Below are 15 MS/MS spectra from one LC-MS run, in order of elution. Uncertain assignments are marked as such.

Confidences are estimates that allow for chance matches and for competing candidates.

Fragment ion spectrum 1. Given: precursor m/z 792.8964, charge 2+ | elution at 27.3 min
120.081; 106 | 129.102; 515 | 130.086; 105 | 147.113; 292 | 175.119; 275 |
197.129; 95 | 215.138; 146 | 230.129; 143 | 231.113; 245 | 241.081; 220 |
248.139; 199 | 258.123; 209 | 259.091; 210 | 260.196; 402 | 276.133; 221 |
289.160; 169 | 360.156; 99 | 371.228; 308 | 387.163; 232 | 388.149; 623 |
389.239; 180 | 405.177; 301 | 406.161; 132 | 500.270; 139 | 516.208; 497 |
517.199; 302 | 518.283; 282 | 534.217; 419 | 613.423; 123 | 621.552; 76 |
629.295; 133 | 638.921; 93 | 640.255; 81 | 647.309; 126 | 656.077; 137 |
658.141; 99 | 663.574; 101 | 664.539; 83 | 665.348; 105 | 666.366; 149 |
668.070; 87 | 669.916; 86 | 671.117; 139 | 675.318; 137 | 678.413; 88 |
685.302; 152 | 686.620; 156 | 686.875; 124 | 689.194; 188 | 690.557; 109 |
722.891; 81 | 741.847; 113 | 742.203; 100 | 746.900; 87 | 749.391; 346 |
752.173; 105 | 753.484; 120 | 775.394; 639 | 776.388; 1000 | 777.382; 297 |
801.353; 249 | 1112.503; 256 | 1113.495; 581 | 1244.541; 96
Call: KVLMPVDGSEHSER via the M+1 peak (weak)
Peak annotations: y1 175.119 | y10 1112.503 | y7 801.353

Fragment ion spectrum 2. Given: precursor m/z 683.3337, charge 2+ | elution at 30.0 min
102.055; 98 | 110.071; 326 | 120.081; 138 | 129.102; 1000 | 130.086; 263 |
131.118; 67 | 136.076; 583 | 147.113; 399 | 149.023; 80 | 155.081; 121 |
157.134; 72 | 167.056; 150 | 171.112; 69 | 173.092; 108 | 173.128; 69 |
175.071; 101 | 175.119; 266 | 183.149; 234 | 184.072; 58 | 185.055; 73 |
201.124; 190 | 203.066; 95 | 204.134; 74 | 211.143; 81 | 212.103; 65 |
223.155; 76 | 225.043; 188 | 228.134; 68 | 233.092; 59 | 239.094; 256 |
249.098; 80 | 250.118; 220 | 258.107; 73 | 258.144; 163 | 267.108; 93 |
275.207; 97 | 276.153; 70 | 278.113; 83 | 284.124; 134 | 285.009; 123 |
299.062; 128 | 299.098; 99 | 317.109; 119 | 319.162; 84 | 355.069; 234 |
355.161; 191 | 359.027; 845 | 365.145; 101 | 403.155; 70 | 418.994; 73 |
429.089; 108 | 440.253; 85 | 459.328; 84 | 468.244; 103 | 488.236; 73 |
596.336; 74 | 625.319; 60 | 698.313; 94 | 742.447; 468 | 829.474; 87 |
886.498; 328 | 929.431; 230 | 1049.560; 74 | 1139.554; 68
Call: N[Deamidated]SNYGSPGEALKK (strong); alternatively NSN[Deamidated]YGSPGEALKK (very weak)
The site of the modification is ambiguous.
Mods: deamidation on N1
Chemical formula: C58H92N16O22
Peak annotations for the leading candidate: y1-H2O 129.102 | immonium Y 136.076 | y7 742.447 | y1 147.113 | y9 886.498 | y1-NH3 130.086 | PGEA internal 355.161 | PGE internal 284.124 | b3 317.109 | PGEAL internal 468.244 | SNY internal 365.145 | a2 175.071 | b3-H2O 299.098 | immonium E 102.055 | y2 275.207 | b2 203.066 | y8 829.474 | y4 459.328 | y10 1049.560 | PGEALK internal 596.336 | b2-H2O 185.055 | GEA internal 258.107

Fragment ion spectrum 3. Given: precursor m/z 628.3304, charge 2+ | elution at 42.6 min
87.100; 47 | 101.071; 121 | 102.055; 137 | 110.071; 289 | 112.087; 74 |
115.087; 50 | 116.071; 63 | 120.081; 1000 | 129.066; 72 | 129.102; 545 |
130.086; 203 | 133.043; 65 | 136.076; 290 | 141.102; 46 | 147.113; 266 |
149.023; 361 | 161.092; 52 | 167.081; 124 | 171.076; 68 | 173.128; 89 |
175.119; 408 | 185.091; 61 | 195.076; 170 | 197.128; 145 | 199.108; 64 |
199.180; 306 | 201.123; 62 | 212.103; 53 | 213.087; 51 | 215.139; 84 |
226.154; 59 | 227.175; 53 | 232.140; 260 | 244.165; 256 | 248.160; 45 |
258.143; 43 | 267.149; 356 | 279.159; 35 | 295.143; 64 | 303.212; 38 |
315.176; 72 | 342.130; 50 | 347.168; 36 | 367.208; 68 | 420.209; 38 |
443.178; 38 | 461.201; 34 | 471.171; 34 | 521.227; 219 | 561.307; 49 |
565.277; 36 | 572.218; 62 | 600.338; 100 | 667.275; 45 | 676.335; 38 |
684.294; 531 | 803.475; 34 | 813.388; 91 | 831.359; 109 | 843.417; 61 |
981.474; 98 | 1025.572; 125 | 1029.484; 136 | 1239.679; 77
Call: LIGEGAN[Deamidated]GPTTPK (moderate)
Peak annotations: y1-H2O 129.102 | a2 199.180 | y1 147.113 | y2 244.165 | y1-NH3 130.086 | immonium E 102.055 | y11 1029.484 | y6 600.338 | y9 843.417 | y2-H2O 226.154 | b2 227.175

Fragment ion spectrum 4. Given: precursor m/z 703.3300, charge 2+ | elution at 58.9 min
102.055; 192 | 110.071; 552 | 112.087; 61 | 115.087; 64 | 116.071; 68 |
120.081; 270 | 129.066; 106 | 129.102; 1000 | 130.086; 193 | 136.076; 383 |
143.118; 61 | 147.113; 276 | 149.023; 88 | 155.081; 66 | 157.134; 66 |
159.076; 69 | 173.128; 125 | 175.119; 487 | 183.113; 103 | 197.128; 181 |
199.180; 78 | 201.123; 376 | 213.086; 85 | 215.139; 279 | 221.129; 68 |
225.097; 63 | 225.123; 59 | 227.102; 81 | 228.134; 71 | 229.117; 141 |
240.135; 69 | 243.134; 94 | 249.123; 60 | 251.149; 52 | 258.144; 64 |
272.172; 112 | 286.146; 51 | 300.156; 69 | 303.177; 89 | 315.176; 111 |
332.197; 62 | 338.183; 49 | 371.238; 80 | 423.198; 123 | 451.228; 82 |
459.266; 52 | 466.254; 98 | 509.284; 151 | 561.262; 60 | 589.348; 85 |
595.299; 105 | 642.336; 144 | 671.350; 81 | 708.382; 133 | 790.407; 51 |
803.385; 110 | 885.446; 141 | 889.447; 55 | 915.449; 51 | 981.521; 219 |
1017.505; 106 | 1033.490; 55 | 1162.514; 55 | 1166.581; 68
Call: ELETELEEEQR via the M+1 peak (strong)
Mods: none
Chemical formula: C57H93N15O26
Peak annotations: y1 175.119 | a2 215.139 | a1 102.055 | y6 803.385 | b2 243.134 | y2 303.177 | immonium R-NH3 112.087 | y4 561.262 | b2-H2O 225.123 | y9 1162.514

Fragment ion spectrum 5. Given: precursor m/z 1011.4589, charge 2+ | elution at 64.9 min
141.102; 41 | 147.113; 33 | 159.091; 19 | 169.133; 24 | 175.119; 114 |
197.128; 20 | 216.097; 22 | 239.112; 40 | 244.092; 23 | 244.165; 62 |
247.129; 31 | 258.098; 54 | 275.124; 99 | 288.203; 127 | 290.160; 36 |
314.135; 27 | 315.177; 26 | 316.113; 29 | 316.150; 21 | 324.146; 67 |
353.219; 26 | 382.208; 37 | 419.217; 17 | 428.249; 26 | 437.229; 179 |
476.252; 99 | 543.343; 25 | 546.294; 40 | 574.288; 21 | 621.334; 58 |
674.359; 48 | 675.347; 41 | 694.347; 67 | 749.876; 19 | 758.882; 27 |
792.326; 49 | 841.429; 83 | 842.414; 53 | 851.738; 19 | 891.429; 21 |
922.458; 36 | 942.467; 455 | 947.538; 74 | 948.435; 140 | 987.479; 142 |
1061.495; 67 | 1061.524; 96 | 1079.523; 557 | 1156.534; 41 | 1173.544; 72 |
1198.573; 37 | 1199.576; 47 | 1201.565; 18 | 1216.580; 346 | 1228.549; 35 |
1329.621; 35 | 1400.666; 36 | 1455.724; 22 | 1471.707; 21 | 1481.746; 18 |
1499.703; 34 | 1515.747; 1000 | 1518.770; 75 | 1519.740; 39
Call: SDIANTYTHQN[Deamidated]NFSPSPK (very weak); alternatively SDIANTYTHQNN[Deamidated]FSPSPK (very weak)
The site of the modification is ambiguous.
Peak annotations for the leading candidate: y2 244.165 | y10 1156.534 | y1 147.113 | y4 428.249 | b3 316.150 | y8 891.429

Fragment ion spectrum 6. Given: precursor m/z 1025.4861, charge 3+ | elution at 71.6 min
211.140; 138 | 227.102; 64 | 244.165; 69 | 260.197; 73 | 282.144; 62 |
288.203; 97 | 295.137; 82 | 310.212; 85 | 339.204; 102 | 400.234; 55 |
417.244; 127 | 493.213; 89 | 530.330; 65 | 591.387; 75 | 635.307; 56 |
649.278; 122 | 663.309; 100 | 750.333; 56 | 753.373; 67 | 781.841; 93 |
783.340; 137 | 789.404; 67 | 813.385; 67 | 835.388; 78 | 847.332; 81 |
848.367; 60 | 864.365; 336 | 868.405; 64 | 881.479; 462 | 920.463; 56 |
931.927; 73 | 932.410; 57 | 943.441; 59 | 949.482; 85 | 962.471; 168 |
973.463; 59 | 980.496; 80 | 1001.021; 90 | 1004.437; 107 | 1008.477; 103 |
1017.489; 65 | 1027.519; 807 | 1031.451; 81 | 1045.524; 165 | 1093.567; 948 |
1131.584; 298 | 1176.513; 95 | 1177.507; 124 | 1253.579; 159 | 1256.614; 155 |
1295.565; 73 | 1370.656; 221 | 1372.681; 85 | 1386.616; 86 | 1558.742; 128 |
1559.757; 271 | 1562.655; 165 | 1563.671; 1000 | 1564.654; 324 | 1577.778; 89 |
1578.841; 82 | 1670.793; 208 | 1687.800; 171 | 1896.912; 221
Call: GYYHQTNPSQPIQSTNYPDKNVYTTR via the M+2 peak (strong)
Mods: none
Chemical formula: C135H198N38O45
Species: Schistosoma mansoni
Peak annotations: y9 1093.567 | y7 881.479 | b7 864.365 | y13 iso1 1559.757 | y11 1370.656 | y16 1896.912 | y10 1256.614 | y13 1558.742 | b10 iso1 1177.507 | b5 649.278 | QPI internal 339.204 | b10 1176.513 | b12 1386.616 | b7-NH3 847.332 | y14-NH3^2+ 835.388 | b6 750.333

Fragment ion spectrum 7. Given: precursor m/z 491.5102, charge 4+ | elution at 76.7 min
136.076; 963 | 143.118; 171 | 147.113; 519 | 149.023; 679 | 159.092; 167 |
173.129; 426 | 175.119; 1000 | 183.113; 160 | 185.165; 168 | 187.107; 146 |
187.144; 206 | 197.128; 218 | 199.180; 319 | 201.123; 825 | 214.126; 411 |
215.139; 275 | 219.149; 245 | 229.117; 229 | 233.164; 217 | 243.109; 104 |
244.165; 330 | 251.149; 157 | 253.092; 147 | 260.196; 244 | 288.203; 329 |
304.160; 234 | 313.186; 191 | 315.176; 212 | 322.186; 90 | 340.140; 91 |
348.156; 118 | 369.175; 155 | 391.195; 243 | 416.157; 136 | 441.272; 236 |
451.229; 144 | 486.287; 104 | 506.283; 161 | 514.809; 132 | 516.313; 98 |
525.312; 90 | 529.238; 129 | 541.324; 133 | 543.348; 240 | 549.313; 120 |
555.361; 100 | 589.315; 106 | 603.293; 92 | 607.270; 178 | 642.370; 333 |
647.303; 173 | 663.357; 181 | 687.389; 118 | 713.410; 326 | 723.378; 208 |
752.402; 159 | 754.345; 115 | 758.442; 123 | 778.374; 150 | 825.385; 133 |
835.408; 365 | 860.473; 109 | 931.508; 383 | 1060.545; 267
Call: FVNQNVSIEAFATTHKR via the M+1 peak (very strong)
Mods: none
Chemical formula: C87H136N26O26
Species: Schistosoma mansoni
Peak annotations: y1 175.119 | y8 931.508 | y5 642.370 | y6 713.410 | y9 1060.545 | a2 219.149 | y4 541.324 | y7 860.473 | b5 603.293

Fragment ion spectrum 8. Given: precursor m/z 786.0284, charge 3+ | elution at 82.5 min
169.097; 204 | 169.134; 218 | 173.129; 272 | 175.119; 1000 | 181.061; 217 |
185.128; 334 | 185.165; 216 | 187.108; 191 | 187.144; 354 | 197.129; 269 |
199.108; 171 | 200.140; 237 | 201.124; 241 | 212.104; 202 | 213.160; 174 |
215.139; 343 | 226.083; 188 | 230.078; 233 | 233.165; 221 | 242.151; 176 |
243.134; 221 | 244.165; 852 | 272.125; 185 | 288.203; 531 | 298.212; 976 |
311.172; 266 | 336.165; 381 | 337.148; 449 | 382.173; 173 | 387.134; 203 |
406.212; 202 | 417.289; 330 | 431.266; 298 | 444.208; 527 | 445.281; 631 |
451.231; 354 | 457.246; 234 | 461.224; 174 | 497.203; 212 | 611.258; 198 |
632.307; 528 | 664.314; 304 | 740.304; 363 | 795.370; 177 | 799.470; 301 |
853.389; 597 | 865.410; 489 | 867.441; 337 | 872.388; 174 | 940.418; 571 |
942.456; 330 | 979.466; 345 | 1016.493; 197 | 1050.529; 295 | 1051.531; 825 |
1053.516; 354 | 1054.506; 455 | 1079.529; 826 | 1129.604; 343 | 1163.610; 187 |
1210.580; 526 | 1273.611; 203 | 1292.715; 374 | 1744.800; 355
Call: QNGVDVLEMEADERHPEC[Carbamidomethyl]VK via the M+1 peak (weak); alternatively QN[Deamidated]GVDVLEMEADERHPEC[Carbamidomethyl]VK (very weak)
The extra dalton could be deamidation or an isotope peak.
Peak annotations for the leading candidate: b15-H2O^2+ 853.389 | y5 632.307 | y8 1054.506 | b5-NH3 497.203 | y3 406.212 | b2-NH3 226.083 | b4-NH3 382.173

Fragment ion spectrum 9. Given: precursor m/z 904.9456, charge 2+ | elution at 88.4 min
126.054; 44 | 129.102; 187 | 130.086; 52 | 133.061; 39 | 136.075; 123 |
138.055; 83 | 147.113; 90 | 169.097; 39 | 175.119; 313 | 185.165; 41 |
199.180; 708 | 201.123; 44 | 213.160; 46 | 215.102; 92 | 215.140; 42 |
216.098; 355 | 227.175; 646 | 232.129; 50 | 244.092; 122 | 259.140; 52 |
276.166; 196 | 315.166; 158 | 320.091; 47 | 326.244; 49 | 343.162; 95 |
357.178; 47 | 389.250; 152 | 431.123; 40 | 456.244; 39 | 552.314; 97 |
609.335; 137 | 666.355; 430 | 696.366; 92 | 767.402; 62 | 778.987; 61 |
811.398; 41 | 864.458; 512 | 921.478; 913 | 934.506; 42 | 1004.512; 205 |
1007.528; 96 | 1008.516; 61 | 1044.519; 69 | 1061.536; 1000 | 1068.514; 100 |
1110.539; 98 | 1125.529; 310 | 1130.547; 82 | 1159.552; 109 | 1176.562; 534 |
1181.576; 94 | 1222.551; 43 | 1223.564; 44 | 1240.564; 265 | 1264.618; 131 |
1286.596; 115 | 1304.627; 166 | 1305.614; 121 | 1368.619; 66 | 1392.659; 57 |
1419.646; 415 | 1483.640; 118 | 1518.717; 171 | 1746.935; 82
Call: IIVDQN[Deamidated]GM[Oxidation]GPTGGYITR (very strong)
Mods: deamidation on N6 and oxidation on M8
Chemical formula: C77H125N21O27S
Peak annotations: y11-CH4SO 1061.536 | y9 921.478 | a2 199.180 | b2 227.175 | y12-CH4SO 1176.562 | y8 864.458 | y6 666.355 | y14-CH4SO 1419.646 | TGG internal 216.098 | y1 175.119 | y11 1125.529 | y12 1240.564 | y10-CH4SO 1004.512 | y2 276.166 | y15-CH4SO 1518.717 | y13-CH4SO 1304.627 | y3 389.250 | y5 609.335 | immonium Y 136.075 | DQ internal 244.092 | y14 1483.640 | y10 1068.514 | y4 552.314 | VDQ internal 343.162 | VD internal 215.102 | y13 1368.619 | y7 767.402 | y2-NH3 259.140 | b3 326.244 | N[Deamidated]GM[Oxidation] internal 320.091 | IV internal 213.160 | y12-H2O iso1 1223.564 | y12-H2O 1222.551 | IT internal 215.140 | IV-CO internal 185.165 | IVDQ internal 456.244

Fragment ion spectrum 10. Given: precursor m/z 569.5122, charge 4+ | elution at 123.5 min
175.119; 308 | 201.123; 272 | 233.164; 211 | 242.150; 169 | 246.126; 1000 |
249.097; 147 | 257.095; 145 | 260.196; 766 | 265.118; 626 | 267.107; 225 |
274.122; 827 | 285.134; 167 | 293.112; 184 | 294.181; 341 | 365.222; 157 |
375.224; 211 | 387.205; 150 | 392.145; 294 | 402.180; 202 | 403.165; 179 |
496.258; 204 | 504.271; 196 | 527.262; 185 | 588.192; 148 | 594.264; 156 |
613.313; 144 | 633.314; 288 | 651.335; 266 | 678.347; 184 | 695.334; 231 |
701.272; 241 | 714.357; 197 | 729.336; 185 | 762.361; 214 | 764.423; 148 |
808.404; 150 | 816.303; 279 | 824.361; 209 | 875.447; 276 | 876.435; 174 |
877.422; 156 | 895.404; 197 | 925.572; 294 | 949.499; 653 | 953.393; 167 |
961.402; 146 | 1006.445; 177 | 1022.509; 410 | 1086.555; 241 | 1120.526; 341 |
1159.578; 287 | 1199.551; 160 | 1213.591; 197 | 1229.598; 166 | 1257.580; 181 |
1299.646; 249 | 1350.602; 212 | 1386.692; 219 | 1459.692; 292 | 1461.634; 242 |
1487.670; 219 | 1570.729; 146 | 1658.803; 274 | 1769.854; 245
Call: YETEHNN[Deamidated]GVAHFLEHMAFK (moderate); alternatively YETEHN[Deamidated]NGVAHFLEHMAFK (very weak); alternatively YETEHNNGVAHFLEHMAFK via the M+1 peak (very weak)
Species: Schistosoma mansoni
Peak annotations for the leading candidate: a2 265.118 | y8 1022.509 | y2 294.181 | y5 633.314 | y9 1159.578 | y7 875.447 | y12 1386.692 | y6 762.361 | y4 496.258 | y10-NH3 1213.591 | HFLE internal 527.262 | b2 293.112 | y3 365.222 | y14^2+ 808.404

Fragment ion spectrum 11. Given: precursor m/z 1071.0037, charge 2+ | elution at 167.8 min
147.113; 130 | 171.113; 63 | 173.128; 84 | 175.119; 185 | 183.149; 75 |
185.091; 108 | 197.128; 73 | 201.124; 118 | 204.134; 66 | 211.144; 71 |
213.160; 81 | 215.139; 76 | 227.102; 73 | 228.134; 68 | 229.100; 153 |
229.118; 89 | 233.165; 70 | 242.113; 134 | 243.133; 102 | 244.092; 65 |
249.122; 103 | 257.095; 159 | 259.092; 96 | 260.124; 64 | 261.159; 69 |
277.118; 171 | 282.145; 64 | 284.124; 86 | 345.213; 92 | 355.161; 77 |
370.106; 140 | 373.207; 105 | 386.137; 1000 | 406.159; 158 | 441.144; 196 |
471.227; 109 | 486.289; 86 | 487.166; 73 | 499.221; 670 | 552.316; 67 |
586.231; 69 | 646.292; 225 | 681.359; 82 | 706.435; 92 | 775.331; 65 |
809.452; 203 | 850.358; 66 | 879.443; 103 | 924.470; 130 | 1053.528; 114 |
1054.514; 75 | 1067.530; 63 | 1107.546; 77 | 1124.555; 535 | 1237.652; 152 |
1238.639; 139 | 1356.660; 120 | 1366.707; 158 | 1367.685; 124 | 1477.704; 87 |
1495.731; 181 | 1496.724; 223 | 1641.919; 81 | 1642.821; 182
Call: C[Pyro-carbamidomethyl]IELFEEIAEDKENYKK (moderate)
Peak annotations: b3 386.137 | b4 499.221 | y9 1124.555 | b5 646.292 | y12 iso1 1496.724 | y6 809.452 | y13 1642.821 | y12 1495.731 | FE internal 277.118 | b2 257.095 | FEE internal 406.159 | y11 1366.707 | a2 229.100 | y10 1237.652 | y1 147.113 | y7 924.470 | y8 1053.528 | a4 471.227 | FE-CO internal 249.122 | IE internal 243.133 | EE internal 259.092 | y12-H2O 1477.704 | y5 681.359 | y9-NH3 1107.546 | IE-CO internal 215.139 | LF-CO internal 233.165 | LF internal 261.159 | y4 552.316 | EN internal 244.092 | b6 775.331

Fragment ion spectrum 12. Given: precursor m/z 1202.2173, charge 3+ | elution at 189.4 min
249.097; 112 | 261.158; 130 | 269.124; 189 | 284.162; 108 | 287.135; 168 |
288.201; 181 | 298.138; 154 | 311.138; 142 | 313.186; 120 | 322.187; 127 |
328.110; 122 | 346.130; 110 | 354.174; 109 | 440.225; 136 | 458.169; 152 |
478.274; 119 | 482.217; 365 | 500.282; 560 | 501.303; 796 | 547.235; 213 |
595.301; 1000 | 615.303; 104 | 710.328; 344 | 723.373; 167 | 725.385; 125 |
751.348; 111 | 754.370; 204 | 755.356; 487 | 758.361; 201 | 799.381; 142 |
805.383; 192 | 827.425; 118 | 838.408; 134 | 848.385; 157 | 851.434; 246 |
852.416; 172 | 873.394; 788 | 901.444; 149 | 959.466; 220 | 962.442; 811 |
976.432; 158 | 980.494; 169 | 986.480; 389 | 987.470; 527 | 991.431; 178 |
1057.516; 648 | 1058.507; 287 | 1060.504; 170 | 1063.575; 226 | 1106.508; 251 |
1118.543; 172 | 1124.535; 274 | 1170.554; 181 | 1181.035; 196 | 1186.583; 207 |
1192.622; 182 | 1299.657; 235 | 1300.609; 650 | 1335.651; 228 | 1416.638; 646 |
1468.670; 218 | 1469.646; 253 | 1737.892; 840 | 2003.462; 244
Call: SVTDSDVDN[Deamidated]FAIVFAAMGVNMETARFFMQDFK (very weak); alternatively SVTDSDVDNFAIVFAAMGVNMETARFFMQDFK via the M+1 peak (very weak)
The extra dalton could be deamidation or an isotope peak.
Peak annotations for the leading candidate: y9^2+ 595.301 | y7 962.442 | y14-H2O^2+ 873.394 | y11^2+ 710.328 | y29^3+ 1106.508 | y20^2+ 1170.554 | y8 1118.543 | y16^2+ 976.432

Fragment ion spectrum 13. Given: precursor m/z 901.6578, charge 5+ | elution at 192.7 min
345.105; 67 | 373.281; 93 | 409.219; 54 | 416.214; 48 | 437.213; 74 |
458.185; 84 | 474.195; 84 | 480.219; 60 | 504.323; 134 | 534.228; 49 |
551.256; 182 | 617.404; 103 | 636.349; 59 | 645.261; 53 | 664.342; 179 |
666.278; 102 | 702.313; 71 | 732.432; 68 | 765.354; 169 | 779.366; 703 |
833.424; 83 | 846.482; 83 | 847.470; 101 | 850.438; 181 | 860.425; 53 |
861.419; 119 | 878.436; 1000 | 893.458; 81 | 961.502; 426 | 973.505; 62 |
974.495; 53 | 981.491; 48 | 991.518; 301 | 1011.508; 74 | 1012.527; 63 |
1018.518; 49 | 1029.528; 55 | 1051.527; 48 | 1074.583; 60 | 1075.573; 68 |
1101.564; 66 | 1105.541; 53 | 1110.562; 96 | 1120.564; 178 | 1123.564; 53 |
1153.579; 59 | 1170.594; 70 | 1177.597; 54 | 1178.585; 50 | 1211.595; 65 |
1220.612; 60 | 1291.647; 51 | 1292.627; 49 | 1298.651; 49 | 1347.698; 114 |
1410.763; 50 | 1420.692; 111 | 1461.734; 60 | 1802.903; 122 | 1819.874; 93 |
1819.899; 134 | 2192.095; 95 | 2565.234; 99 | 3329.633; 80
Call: M[Oxidation]SDKDFPLQKTLPISGLPNDHQNVQYLEDGTIEVTDTLSK via the M+1 peak (very weak); alternatively MSDKDFP[Oxidation]LQKTLPISGLPNDHQNVQYLEDGTIEVTDTLSK via the M+1 peak (very weak); alternatively MSDKDFPLQKTLP[Oxidation]ISGLPNDHQNVQYLEDGTIEVTDTLSK via the M+1 peak (very weak); alternatively MSDKDFPLQKTLPISGLP[Oxidation]NDHQNVQYLEDGTIEVTDTLSK via the M+1 peak (very weak)
The site of the modification is ambiguous.
Peak annotations for the leading candidate: b15-H2O^2+ 850.438 | y6 664.342 | b12 1420.692 | y15-H2O^2+ 833.424

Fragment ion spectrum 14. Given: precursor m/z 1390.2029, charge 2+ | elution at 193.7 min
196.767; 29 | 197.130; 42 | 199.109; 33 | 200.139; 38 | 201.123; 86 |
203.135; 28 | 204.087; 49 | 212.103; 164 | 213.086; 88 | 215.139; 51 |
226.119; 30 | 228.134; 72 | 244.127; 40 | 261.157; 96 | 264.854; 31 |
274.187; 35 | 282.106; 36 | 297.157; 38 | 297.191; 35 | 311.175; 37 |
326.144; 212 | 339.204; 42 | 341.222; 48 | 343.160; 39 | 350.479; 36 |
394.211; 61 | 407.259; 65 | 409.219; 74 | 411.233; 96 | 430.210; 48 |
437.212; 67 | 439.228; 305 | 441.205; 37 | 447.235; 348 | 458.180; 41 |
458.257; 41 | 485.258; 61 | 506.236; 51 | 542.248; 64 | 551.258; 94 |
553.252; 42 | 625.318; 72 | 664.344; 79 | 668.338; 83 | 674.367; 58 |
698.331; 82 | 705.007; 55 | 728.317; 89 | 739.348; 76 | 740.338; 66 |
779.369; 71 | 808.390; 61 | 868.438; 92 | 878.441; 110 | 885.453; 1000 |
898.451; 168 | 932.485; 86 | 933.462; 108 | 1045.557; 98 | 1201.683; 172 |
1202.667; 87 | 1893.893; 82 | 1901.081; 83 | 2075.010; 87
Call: KLDEPDSIEWYTVFAVPNNIWNK via the M+1 peak (moderate)
Peak annotations: y7 885.453 | y3 447.235 | PNNI internal 439.228 | PNN internal 326.144 | b8 898.451 | y2 261.157 | y7-NH3 868.438 | b16 1893.893 | b6 698.331 | b12^2+ 739.348 | PDSIE internal 542.248 | y5 674.367 | y3-NH3 430.210 | b3-H2O 339.204 | y2-NH3 244.127

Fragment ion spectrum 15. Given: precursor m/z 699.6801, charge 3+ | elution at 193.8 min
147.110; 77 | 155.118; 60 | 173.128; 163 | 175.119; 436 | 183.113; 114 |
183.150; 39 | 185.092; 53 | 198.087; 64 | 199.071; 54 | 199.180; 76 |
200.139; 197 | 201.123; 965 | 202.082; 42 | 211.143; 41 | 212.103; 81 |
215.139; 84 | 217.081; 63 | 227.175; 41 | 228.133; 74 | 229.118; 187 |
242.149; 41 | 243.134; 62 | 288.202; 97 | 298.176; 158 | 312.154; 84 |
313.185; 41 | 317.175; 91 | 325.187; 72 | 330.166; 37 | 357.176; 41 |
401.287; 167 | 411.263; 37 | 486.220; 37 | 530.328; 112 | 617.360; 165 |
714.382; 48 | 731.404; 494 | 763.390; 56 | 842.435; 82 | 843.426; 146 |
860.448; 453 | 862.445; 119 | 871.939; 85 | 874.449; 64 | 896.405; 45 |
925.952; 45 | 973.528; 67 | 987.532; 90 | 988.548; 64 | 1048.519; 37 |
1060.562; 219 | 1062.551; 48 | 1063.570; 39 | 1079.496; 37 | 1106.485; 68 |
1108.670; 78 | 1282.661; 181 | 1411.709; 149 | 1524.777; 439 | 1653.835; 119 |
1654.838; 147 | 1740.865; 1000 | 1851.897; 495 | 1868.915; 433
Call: DLQSEIESLSLENSELIR with a sodium ion in place of a proton (+21.982 Da) (unlocalised) (strong)
Peak annotations: y15 1740.865 | a2 201.123 | y16-NH3 1851.897 | y6 731.404 | y7 860.448 | y13 1524.777 | y1 175.119 | y16 1868.915 | y9 1060.562 | b2 229.118 | y3 401.287 | y5 617.360 | y12 1411.709 | y14 iso1 1654.838 | y7-NH3 843.426 | y14 1653.835 | y4 530.328 | y2 288.202 | EI-CO internal 215.139 | SEI-H2O internal 312.154 | y7-H2O 842.435 | LI-CO internal 199.180 | b10-H2O 1106.485 | y8 973.528 | SE internal 217.081 | EI internal 243.134 | SE-H2O internal 199.071 | y6-NH3 714.382 | y16-H2O^2+ 925.952 | NS internal 202.082 | b3 357.176 | LI internal 227.175 | LQ internal 242.149 | SEI internal 330.166

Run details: The sample under study is from Schistosoma mansoni. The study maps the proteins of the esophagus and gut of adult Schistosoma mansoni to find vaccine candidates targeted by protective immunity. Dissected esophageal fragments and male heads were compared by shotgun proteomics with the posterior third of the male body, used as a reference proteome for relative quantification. Recorded for this sample: material: male posterior third (back end); time: adult, 45 days after mouse infection; sex: male. Digestion: trypsin.